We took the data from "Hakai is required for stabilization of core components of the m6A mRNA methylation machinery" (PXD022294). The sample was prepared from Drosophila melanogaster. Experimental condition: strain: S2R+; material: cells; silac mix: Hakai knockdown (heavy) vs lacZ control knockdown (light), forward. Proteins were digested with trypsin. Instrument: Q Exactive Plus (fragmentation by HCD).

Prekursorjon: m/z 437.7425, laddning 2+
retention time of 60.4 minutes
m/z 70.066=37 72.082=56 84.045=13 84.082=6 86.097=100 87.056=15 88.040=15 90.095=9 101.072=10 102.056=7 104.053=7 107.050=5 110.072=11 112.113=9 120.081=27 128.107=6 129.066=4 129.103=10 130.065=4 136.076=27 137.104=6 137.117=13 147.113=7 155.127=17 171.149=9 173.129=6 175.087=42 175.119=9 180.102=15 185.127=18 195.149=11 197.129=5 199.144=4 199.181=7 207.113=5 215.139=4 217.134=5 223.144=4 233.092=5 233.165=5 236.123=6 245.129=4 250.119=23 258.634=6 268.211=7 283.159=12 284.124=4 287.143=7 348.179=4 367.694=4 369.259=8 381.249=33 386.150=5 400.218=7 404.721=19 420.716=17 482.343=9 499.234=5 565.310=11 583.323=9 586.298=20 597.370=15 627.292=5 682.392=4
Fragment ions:
- imm. L/I, 86.097
- a1, 87.056
- imm. D, 88.040
- imm. Y, 136.076
- y1-H2O, 137.117
- y1, 155.127
- y4-NH3^2, 233.165
- a2, 250.119
- y2, 268.211
- y3, 369.259
- y4, 482.343
- y5, 597.370
Peptide matches:
1. NYDLTLK[+8.0142], very likely
PTMs: a heavy SILAC label on K7
Formula: C33[13C]6H63N7[15N]2O13
Calculated mass: 873.4687 Da
Precursor error: +2.0 ppm
Intensity explained: 31%
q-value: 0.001
Protein match: LD33793p (Dmel\CG8379, Q7KSU3)
Position in protein: 617-623
Protein's organism: Drosophila melanogaster
Neutral mass: 873.470 Da